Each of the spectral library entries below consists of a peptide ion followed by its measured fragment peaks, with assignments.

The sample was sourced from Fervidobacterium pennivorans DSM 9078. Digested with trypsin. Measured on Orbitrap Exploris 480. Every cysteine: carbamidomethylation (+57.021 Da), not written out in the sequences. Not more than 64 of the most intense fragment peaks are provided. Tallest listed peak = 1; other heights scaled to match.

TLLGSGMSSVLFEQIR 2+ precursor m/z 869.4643
(120.081 0.187) = immonium F
(129.102 0.144)
(130.086 0.048)
(136.076 0.098)
(143.118 0.050) = internal-LG-CO
(147.112 0.108)
(157.133 0.140)
(159.091 0.050)
(171.113 0.101) = internal-LG
(175.119 0.201) = y1
(185.128 0.152)
(187.144 1.000) = a2
(197.129 0.045) = b2-H2O
(199.180 0.058) = internal-LL-CO
(201.123 0.055)
(215.139 0.993) = b2
(219.149 0.048)
(221.127 0.066)
(226.533 0.058)
(226.565 0.131)
(227.175 0.058) = internal-LL
(243.133 0.053)
(247.144 0.047)
(258.145 0.063) = internal-LGS
(272.162 0.045)
(282.181 0.069)
(288.202 0.052) = y2
(300.156 0.046)
(316.165 0.053)
(328.224 0.066) = b3
(341.182 0.056)
(370.208 0.088)
(385.248 0.050) = b4
(416.263 0.138) = y3
(511.291 0.059) = b6-H2O
(545.306 0.178) = y4
(680.372 0.044)
(692.372 0.337) = y5
(802.472 0.066)
(805.456 0.490) = y6
(847.436 0.047)
(892.478 0.092)
(894.492 0.051)
(904.524 0.248) = y7
(948.489 0.072)
(975.479 0.060)
(991.558 0.360) = y8
(1006.519 0.065)
(1007.501 0.068)
(1060.547 0.055)
(1061.566 0.096) = y9-NH3
(1078.587 0.736) = y9
(1092.531 0.045)
(1105.588 0.044)
(1174.647 0.055)
(1209.627 0.227) = y10
(1266.651 0.434) = y11
(1288.711 0.045)
(1353.680 0.286) = y12
(1392.712 0.065)
(1393.693 0.066)
(1410.707 0.817) = y13
(1413.676 0.056)
(1523.788 0.281) = y14
Probability correct: 99%

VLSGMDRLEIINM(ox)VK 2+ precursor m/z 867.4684
(120.081 0.082)
(125.071 0.236)
(126.055 0.118)
(129.102 0.249) = y1-H2O
(130.086 0.091) = y1-NH3
(136.076 0.110)
(138.055 0.044)
(147.112 0.225) = y1
(157.134 0.096)
(169.098 0.039)
(175.119 0.064)
(185.129 0.163)
(185.164 0.190) = a2
(200.055 0.195)
(213.159 0.087) = b2
(217.081 0.189)
(218.065 0.150)
(226.542 0.256)
(226.575 0.043)
(227.176 0.038)
(228.135 0.043)
(230.115 0.059)
(232.118 0.740)
(236.076 0.039)
(246.181 0.110) = y2
(259.092 0.095)
(262.087 0.055)
(336.117 0.041)
(393.219 0.044) = y3
(434.140 0.052)
(443.264 0.061) = y4-CH4SO
(507.261 0.065) = y4
(671.371 0.055) = b12^2
(682.352 0.059)
(712.880 0.044)
(744.890 0.039) = b13^2
(781.442 0.076)
(783.397 0.074)
(826.961 0.072)
(835.468 1.000) = prec-CH4SO^2
(849.484 0.060)
(850.460 0.049)
(858.966 0.072) = prec-NH3^2
(953.515 0.091)
(954.509 0.095)
(1001.503 0.199) = b9
(1015.530 0.052)
(1078.514 0.058)
(1109.534 0.048)
(1114.593 0.213) = b10
(1129.584 0.053)
(1179.581 0.174)
(1199.687 0.066) = a11
(1227.675 0.234) = b11
(1245.639 0.059)
(1246.616 0.078)
(1247.648 0.041)
(1313.738 0.040)
(1341.719 0.142) = b12
(1347.695 0.044)
(1396.759 0.051)
(1424.764 0.074) = b13-CH4SO
(1488.776 0.047) = b13
(1523.840 0.046)
Probability correct: 99%